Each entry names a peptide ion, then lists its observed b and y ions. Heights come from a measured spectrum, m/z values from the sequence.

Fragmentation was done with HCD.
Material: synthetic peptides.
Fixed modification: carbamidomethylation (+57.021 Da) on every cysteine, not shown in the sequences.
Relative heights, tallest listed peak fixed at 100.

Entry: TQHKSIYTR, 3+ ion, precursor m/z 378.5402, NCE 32
-----
175.119 | 80 y1
220.119 | 14 y3 2+
230.114 | 8 b2
276.167 | 37 y2
367.172 | 8 b3
384.224 | 3 y6 2+
439.230 | 100 y3
452.754 | 20 y7 2+
495.267 | 6 b4
552.314 | 24 y4
582.299 | 7 b5
639.346 | 79 y5
767.441 | 35 y6
-----

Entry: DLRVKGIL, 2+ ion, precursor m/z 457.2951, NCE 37
-----
132.102 | 49 y1
229.118 | 9 b2
245.186 | 11 y2
335.206 | 32 b6 2+
343.240 | 6 y6 2+
385.219 | 40 b3
391.748 | 11 b7 2+
399.782 | 19 y7 2+
484.288 | 15 b4
529.371 | 6 y5
612.383 | 80 b5
669.404 | 100 b6
685.472 | 15 y6
782.488 | 20 b7
-----

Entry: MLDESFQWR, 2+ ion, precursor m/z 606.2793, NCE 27
-----
175.119 | 4 y1
245.132 | 25 b2
360.159 | 13 b3
361.198 | 8 y2
426.704 | 1 y6 2+
484.217 | 1 y7 2+
489.201 | 2 b4
489.257 | 7 y3
540.759 | 4 y8 2+
576.233 | 1 b5
636.325 | 12 y4
723.357 | 26 y5
851.360 | 1 b7
852.400 | 22 y6
967.427 | 100 y7
1037.440 | 1 b8
1080.511 | 18 y8
-----

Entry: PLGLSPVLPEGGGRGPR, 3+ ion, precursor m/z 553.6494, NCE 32
-----
165.100 | 1 y3 2+
175.119 | 4 y1
211.144 | 18 b2
268.166 | 20 b3
328.683 | 4 y7 2+
329.193 | 2 y3
381.250 | 6 b4
393.204 | 1 y8 2+
441.731 | 9 y9 2+
468.282 | 6 b5
498.273 | 5 y10 2+
547.807 | 2 y11 2+
596.333 | 60 y12 2+
639.849 | 52 y13 2+
656.359 | 3 y7
696.391 | 11 y14 2+
724.902 | 100 y15 2+
781.444 | 36 y16 2+
882.454 | 9 y9
-----

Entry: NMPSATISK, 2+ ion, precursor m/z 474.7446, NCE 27
-----
147.113 | 1 y1
234.145 | 2 y2
246.091 | 14 b2
343.143 | 1 b3
347.229 | 2 y3
352.203 | 49 y7 2+
417.723 | 2 y8 2+
448.277 | 2 y4
519.314 | 3 y5
606.346 | 8 y6
703.398 | 100 y7
834.439 | 1 y8
-----

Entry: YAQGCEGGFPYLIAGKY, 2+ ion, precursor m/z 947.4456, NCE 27
-----
182.081 | 1 y1
235.108 | 15 b2
310.176 | 13 y2
363.166 | 20 b3
367.198 | 42 y3
420.188 | 7 b4
438.235 | 100 y4
462.763 | 1 y8 2+
536.297 | 1 y9 2+
551.319 | 34 y5
580.218 | 6 b5
664.403 | 15 y6
709.261 | 6 b6
737.855 | 1 y13 2+
766.282 | 2 b7
823.304 | 3 b8
827.466 | 3 y7
830.395 | 11 y15 2+
865.914 | 3 y16 2+
924.519 | 42 y8
970.372 | 15 b9
1067.425 | 1 b10
1071.587 | 6 y9
1128.609 | 6 y10
1185.630 | 21 y11
1230.488 | 5 b11
1314.673 | 12 y12
1343.573 | 8 b12
1456.657 | 8 b13
1474.703 | 7 y13
1527.694 | 3 b14
1531.725 | 22 y14
1584.715 | 1 b15
1659.784 | 2 y15
1730.821 | 1 y16
-----

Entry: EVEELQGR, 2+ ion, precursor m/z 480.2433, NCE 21
-----
175.119 | 4 y1
229.118 | 40 b2
232.140 | 96 y2
237.145 | 3 y4 2+
301.666 | 3 y5 2+
358.161 | 6 b3
360.199 | 95 y3
366.188 | 28 y6 2+
415.722 | 7 y7 2+
473.283 | 87 y4
487.203 | 6 b4
600.288 | 4 b5
602.326 | 67 y5
728.346 | 2 b6
731.368 | 100 y6
830.437 | 2 y7
-----

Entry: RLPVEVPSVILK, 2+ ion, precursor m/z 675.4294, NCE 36
-----
147.113 | 47 y1
260.197 | 50 y2
270.192 | 3 b2
347.716 | 9 b6 2+
373.281 | 12 y3
396.242 | 6 b7 2+
439.758 | 2 b8 2+
489.293 | 2 b9 2+
545.835 | 1 b10 2+
595.356 | 40 b5
656.434 | 9 y6
694.425 | 67 b6
878.509 | 45 b8
977.578 | 100 b9
1080.666 | 2 y10
1090.662 | 56 b10
1203.746 | 18 b11
-----

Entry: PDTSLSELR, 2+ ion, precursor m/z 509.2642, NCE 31
-----
175.119 | 12 y1
213.087 | 74 b2
288.203 | 28 y2
314.135 | 25 b3
401.167 | 7 b4
403.224 | 1 y7 2+
417.246 | 6 y3
504.278 | 50 y4
514.251 | 5 b5
617.362 | 31 y5
704.394 | 53 y6
730.325 | 6 b7
805.441 | 100 y7
920.468 | 86 y8
-----

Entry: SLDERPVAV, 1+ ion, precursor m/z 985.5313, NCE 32
-----
201.123 | 2 b2
316.150 | 6 b3
385.245 | 13 y4
445.193 | 2 b4
541.346 | 11 y5
601.294 | 29 b5
670.388 | 100 y6
785.415 | 4 y7
868.452 | 4 b8
-----

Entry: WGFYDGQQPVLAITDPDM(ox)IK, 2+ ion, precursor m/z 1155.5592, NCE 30
-----
244.108 | 20 b2
260.197 | 2 y2
391.176 | 20 b3
407.232 | 8 y3
554.240 | 4 b4
619.312 | 100 y5
669.267 | 18 b5
726.288 | 3 b6
734.339 | 12 y6
792.919 | 2 y14 2+
835.387 | 27 y7
854.347 | 11 b7
948.471 | 21 y8
982.405 | 20 b8
1019.508 | 28 y9
1132.592 | 14 y10
1178.526 | 5 b10
1291.611 | 4 b11
1328.713 | 68 y12
1362.648 | 4 b12
1456.772 | 11 y13
1641.852 | 4 y15
1756.879 | 4 y16
-----